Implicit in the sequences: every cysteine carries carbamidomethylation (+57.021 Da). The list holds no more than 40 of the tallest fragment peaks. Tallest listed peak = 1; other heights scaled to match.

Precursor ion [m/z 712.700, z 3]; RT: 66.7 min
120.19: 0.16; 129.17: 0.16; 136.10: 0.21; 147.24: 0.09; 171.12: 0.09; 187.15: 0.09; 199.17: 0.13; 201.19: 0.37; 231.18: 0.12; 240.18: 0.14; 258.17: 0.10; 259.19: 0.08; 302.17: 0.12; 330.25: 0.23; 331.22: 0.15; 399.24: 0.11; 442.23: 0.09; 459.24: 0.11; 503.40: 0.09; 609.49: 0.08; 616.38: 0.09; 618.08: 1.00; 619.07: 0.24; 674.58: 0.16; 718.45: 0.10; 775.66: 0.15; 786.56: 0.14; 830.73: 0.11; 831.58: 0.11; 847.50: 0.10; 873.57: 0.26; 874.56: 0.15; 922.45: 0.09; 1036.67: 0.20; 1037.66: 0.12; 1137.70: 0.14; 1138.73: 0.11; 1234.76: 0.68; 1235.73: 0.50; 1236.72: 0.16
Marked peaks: 120.19 imm(F), 129.17 y1-H2O, 136.10 imm(Y), 147.24 y1, 231.18 a2, 302.17 a3, 330.25 b3, 442.23 b4-NH3, 459.24 b4, 503.40 y4, 616.38 y5, 618.08 y11(2+), 674.58 y12(2+), 775.66 y14(2+), 786.56 y7, 830.73 y15-H2O(2+), 873.57 y8, 874.56 y8 13C, 922.45 b17-H2O(2+), 1036.67 y9, 1037.66 y9 13C, 1137.70 y10, 1138.73 y10 13C, 1234.76 y11, 1235.73 y11 13C
ID: (-17.03)-QFAEQSDIPTYSGLLDLKK
Est. probability: 99%
Modifications: cyclisation to pyroglutamate on the N-terminus
Monoisotopic mass: 2135.0787 Da
Matched intensity: 72%
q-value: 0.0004
Protein: Glycosyl hydrolase family 13 catalytic domain-containing protein (A0A913XXK1)
Residues: 331-349
Protein's organism: Exaiptasia diaphana

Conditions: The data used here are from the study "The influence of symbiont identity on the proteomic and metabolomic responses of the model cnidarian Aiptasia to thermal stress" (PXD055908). This sample is of Exaiptasia diaphana origin. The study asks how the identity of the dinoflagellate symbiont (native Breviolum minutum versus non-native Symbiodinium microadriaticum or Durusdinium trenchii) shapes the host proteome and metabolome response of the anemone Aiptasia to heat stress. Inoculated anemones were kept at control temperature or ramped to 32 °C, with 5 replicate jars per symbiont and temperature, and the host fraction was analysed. Experimental condition: material: host tissue fraction (symbionts removed). Proteins were subjected to digestion with trypsin. Instrument and fragmentation method: Orbitrap Fusion Lumos, HCD. The fragment scans are low resolution (about ±0.5 m/z).